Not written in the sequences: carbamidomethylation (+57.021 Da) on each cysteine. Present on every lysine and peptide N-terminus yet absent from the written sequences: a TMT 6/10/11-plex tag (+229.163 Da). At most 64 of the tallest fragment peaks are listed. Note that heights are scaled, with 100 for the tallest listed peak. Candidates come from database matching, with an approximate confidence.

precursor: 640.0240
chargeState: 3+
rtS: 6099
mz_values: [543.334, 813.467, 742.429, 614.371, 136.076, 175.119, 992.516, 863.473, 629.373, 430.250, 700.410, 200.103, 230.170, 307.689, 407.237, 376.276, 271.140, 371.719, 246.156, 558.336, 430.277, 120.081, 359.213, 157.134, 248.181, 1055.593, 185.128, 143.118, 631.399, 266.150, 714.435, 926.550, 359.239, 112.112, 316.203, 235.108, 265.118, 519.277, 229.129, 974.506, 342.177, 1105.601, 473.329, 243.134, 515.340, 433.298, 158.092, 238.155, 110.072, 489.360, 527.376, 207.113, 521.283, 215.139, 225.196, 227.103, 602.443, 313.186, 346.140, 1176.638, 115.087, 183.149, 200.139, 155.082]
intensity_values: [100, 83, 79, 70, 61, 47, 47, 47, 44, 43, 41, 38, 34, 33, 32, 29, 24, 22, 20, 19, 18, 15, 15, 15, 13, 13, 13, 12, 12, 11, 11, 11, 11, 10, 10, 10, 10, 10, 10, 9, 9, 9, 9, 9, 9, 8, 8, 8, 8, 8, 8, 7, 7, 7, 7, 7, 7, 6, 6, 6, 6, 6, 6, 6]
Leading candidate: EAIAQAIEYAAQAIAR (very strong, 99%)
Chemical formula: C82[13C]4H141N22[15N]O26; Mass error: -1.1 ppm; Share of listed intensity explained: 75%; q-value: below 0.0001; Protein: N-acetylmuramic acid 6-phosphate etherase (murQ, O33701); Position in protein: 51-66; Taxon: Synechococcus elongatus; Observed mass: 1917.050 Da; Order not shown by the fragments: none
Labelled peaks: 136.076 Imm-Y | 157.134 AI-CO internal | 158.092 y1-NH3 | 175.119 y1 | 185.128 AI internal | 200.103 AQ internal | 207.113 YA-CO internal | 215.139 IE-CO internal | 229.129 y2-NH3 | 230.170 cleaved tag | 235.108 YA internal | 243.134 IE internal | 246.156 y2 | 271.140 AQA internal | 313.186 IAQ internal | 342.177 AAQA internal | 359.213 b1 | 359.239 y3 | 430.250 b2 | 430.277 y4 | 515.340 a3 | 543.334 b3 | 558.336 y5 | 614.371 b4 | 629.373 y6 | 700.410 y7 | 714.435 a5 | 742.429 b5 | 813.467 b6 | 863.473 y8 | 926.550 b7 | 974.506 y9-H2O | 992.516 y9 | 1055.593 b8 | 1105.601 y10 | 1176.638 y11

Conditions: Organism(s): Synechococcus elongatus PCC 7942 = FACHB-805. Recorded for this sample: strain: PCC 7942. Digestion of the proteins employed trypsin. Acquired on Q Exactive HF.